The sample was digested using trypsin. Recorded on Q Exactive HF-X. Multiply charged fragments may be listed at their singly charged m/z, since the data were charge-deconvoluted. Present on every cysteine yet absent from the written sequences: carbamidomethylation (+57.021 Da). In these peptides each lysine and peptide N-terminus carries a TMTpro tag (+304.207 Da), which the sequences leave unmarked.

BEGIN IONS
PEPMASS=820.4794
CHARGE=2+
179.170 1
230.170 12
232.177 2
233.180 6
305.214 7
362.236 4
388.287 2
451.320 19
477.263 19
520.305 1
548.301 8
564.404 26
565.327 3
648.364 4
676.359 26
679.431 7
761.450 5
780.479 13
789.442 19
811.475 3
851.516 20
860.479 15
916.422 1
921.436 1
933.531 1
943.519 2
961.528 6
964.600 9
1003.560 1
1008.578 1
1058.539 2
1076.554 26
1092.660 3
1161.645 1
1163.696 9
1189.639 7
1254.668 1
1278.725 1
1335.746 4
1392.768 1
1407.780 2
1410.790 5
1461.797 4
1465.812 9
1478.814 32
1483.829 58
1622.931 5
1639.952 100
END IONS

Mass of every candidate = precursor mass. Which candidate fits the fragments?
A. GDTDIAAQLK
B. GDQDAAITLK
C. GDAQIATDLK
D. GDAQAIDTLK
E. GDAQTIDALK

C, sequence GDAQIATDLK. Matched ions (b and y): 8 for A, 8 for B, 18 for C, 14 for D and 12 for E.

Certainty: confident
Fragment assignments: tag ion = 305.214, b1 = 362.236, y1 = 451.320, b2 = 477.263, a3 = 520.305, b3 = 548.301, y2 = 564.404, a4 = 648.364, b4 = 676.359, y3 = 679.431, a5 = 761.450, y4 = 780.479, b5 = 789.442, parent-H2O(2+) = 811.475, y5 = 851.516, b6 = 860.479, a7 = 933.531, b7-H2O = 943.519, b7 = 961.528, y6 = 964.600, b8-H2O = 1058.539, b8 = 1076.554, y7 = 1092.660, a9 = 1161.645, y8 = 1163.696, b9 = 1189.639, y9 = 1278.725, parent = 1639.952